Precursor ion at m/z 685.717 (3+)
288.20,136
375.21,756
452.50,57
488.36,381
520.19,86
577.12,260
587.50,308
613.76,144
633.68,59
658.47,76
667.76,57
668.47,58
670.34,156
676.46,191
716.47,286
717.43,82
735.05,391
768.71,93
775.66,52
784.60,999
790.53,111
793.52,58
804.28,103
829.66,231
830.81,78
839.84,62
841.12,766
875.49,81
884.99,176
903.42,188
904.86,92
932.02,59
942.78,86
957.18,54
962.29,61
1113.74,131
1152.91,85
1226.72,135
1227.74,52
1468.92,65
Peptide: MDMAAGVNLPILLEVLSLR
Estimated confidence: 99%
Mods: none; Chemical formula: C91H159N23O26S2; Backbone bonds with an ion: 13 of 18
Peak labels: y_2 288.20; y_3 375.21; b_9++ 452.50; y_4 488.36; b_5 520.19; y_10++ or b_6 577.12; y_5 587.50; b_12++ 613.76; y_11++ 633.68; b_7-H2O 658.47; b_13++ 670.34; b_7 676.46; y_6 716.47; y_6 iso1 717.43; b_14++ 735.05; y_14++ 768.71; b_15-H2O++ 775.66; b_15++ 784.60; b_8 790.53; y_15++ 804.28; y_7 829.66; y_7 iso1 830.81; y_16++ 839.84; b_16++ 841.12; b_17-H2O++ or a_9 875.49; b_9 903.42; b_18-H2O++ 932.02; y_8 942.78; b_11 1113.74; y_10 1152.91; b_12 1226.72; b_12 iso1 1227.74; b_14 1468.92

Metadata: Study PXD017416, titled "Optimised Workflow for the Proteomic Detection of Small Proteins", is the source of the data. Species of origin: Bacillus subtilis subsp. subtilis str. 168. Experimental condition: strain: 168 trp+; material: cells; extract: trypsin digest; method: LTQ Orbitrap Elite, CID. The protease here was trypsin. Fragmentation method: CID. Fragments were measured at unit resolution, so match them within 0.5 m/z.